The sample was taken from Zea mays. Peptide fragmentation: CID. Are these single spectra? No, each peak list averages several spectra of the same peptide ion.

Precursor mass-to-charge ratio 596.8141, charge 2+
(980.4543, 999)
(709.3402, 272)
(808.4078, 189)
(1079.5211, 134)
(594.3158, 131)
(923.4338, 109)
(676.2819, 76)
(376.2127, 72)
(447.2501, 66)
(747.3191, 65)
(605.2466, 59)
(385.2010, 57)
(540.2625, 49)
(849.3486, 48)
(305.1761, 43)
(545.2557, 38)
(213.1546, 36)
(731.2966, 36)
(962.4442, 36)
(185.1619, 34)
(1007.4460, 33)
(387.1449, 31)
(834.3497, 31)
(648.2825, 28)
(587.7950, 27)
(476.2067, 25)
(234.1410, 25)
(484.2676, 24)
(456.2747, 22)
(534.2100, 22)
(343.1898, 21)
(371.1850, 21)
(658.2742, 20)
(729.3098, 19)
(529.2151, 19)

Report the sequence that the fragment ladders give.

The precursor sits at m/z 596.8141 with charge 2+, so the neutral mass is 1191.614 Da.

y ladder as read from the C-terminus, with water plus a proton (19.018) as the base:
y2 234.1410: +215.1232 = tentatively K + S, order unknown
y3 305.1761: +71.0351 = A
y4 376.2127: +71.0366 = A
y5 447.2501: +71.0374 = A
y6 594.3158: +147.0657 = F
y7 709.3402: +115.0244 = D
y8 808.4078: +99.0676 = V
y9 923.4338: +115.0260 = D
y10 980.4543: +57.0205 = G
y11 1079.5211: +99.0668 = V
Last y ion to MH+: 113.10 = L/I

b ladder, read from the N-terminal end, beginning with a proton (1.007):
b2 213.1546: +212.1473 = tentatively L/I + V, order unknown
b4 385.2010: +172.0464 = tentatively D + G, order unknown
b5 484.2676: +99.0666 = V

Putting the steps together: LVGDVDFAAA{215.1232}. This is not a full sequence. Each L may be isoleucine.

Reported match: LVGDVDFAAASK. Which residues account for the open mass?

- SK: calculated 215.127, observed 215.1232
Peptide mass: 1191.614 Da (calculated).

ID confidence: confident
Fragment ions: 234.1410 y2; 305.1761 y3; 376.2127 y4; 447.2501 y5; 594.3158 y6; 709.3402 y7; 808.4078 y8; 923.4338 y9; 980.4543 y10; 1079.5211 y11; 540.2625 y11²⁺; 213.1546 b2; 385.2010 b4; 484.2676 b5; 962.4442 y10-H2O; 185.1619 a2; 456.2747 a5; 587.7950 precursor-H2O²⁺; 371.1850 VGDV internal; 387.1449 GDVD internal